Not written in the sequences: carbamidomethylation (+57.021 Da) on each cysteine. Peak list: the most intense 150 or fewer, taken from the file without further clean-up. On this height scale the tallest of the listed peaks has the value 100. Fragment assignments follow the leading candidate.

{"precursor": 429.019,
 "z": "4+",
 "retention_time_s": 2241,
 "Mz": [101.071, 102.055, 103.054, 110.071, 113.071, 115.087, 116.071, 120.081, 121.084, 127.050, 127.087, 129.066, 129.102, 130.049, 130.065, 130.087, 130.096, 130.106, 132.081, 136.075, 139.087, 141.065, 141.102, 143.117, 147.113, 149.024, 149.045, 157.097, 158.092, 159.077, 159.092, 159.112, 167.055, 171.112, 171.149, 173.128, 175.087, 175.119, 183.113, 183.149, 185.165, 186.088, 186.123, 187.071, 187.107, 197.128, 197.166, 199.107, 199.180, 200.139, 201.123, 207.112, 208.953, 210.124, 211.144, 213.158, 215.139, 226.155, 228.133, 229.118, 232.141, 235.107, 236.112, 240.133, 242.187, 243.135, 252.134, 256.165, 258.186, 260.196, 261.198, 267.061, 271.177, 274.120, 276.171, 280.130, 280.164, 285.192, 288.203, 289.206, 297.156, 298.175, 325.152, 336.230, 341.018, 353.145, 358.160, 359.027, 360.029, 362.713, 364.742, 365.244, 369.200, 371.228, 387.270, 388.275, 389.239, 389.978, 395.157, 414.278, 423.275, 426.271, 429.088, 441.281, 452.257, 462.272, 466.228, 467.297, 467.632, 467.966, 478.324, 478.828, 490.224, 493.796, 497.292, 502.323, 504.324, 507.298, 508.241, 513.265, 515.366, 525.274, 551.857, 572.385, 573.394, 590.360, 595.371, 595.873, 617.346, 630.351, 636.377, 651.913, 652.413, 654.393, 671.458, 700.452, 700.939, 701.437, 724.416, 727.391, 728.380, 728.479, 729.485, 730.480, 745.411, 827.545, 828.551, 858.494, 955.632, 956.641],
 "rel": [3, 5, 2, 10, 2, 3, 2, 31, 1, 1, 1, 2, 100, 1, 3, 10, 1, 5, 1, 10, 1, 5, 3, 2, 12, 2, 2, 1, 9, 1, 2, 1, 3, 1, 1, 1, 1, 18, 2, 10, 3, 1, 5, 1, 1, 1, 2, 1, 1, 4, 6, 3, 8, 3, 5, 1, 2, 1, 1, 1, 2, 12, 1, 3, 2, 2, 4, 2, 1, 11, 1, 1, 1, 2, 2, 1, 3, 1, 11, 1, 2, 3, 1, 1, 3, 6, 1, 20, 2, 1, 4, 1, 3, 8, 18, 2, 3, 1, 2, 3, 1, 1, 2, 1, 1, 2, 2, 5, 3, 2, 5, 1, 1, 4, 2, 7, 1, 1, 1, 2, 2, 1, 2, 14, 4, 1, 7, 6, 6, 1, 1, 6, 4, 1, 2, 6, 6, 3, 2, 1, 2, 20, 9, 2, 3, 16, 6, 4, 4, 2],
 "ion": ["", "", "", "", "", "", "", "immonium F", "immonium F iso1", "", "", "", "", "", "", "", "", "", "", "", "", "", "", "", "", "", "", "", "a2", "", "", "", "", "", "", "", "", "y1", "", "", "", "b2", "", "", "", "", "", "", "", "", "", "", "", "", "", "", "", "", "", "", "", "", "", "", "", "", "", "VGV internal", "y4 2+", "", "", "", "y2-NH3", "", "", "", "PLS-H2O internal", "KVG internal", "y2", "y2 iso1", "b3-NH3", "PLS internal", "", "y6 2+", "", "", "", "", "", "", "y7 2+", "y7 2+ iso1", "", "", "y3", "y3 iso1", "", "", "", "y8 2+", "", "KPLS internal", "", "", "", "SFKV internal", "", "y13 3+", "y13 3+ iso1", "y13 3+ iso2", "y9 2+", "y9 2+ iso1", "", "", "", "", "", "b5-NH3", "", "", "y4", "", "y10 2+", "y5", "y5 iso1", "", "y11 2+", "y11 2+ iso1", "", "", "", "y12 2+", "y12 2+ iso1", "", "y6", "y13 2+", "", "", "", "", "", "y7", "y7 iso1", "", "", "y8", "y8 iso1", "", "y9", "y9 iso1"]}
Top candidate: NAKPLSFKVGVGKVIR
Assignment confidence: 99%
Modifications: none
Chemical formula: C79H137N23O19
Calculated mass: 1712.0461 Da
Explained intensity: 37%
Bond coverage: 14 of 15
Source protein: Peptidyl-prolyl cis-trans isomerase FKBP3 (FKBP3, Q00688)
Protein positions: 158-173
Organism: Homo sapiens

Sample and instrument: The sample under study is from Homo sapiens. Sample details: material: primary fibroblasts; treatment: untreated control; extract: nuclear protein fraction; method: LC-MS/MS Q Exactive, data-dependent, label-free. Digestion: trypsin. MS2 fragmentation method: HCD.